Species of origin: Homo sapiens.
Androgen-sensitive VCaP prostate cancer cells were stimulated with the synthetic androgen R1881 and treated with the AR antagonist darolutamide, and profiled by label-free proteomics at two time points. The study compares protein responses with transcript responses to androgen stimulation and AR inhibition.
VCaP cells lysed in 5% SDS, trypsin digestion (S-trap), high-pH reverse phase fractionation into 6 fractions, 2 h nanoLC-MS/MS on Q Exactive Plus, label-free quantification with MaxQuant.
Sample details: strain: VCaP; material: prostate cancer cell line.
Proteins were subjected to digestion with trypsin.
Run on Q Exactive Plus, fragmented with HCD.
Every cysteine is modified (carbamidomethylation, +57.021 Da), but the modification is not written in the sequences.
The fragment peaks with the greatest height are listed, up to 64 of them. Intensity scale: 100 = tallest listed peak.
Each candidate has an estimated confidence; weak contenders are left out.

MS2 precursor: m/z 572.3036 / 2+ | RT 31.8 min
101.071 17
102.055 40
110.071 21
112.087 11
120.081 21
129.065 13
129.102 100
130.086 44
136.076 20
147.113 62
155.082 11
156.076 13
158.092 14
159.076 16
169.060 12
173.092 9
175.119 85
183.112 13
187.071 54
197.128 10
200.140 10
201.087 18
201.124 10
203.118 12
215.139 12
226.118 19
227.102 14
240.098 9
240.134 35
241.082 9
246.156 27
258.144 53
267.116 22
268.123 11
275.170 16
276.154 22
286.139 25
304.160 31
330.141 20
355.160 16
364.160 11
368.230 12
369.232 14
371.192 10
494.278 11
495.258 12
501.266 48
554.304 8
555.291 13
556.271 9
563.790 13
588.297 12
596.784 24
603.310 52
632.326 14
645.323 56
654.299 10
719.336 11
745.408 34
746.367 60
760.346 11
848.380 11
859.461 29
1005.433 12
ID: (fo)-QNKLEQVEK, medium, 80%
Peak annotations: y1 at 147.11, y2 at 276.15, y5 at 632.33, y6 at 745.41, y8(2+) at 494.28, y1-18 at 129.10, y1-17 at 130.09, y2-18 at 258.14, b4-17 at 495.26, a1 at 129.07, precursor-17(2+) at 563.79, immonium Q at 101.07, immonium E at 102.06